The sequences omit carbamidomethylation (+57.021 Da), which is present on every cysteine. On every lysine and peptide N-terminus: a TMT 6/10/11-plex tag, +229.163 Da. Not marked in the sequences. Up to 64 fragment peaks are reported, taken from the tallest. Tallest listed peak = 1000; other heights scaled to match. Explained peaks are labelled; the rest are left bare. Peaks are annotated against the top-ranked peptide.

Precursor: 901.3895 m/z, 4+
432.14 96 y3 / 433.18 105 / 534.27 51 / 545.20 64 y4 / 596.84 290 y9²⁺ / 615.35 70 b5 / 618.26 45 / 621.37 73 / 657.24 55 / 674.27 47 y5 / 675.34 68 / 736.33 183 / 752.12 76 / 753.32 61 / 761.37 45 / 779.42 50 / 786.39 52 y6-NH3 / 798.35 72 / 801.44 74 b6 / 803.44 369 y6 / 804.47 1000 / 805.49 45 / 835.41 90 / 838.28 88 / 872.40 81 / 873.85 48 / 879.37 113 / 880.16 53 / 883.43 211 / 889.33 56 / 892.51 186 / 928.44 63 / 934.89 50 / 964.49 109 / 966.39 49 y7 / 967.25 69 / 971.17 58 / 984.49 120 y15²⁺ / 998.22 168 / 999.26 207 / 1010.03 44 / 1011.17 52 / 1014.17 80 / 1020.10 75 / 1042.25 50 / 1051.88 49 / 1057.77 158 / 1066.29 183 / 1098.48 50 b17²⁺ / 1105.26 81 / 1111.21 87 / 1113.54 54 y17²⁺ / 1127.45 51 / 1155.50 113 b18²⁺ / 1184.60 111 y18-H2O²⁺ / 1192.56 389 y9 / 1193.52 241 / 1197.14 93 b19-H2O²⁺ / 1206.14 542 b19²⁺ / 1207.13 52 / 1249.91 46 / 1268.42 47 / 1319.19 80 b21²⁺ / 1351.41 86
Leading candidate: SVGAAWGTEECEECPM(ox)RNTPEYEELCPR [medium]; or SVGAAWGTEECEECP(ox)MRNTPEYEELCPR [very low]
Localization is not certain.
Protein's organism: Homo sapiens; Precursor neutral mass: 3601.529 Da

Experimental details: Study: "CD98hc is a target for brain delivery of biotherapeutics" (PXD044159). Biological source: Homo sapiens. Digestion of the proteins employed trypsin. Which instrument and fragmentation? Orbitrap Fusion and CID. The fragment scans are low resolution (about ±0.5 m/z).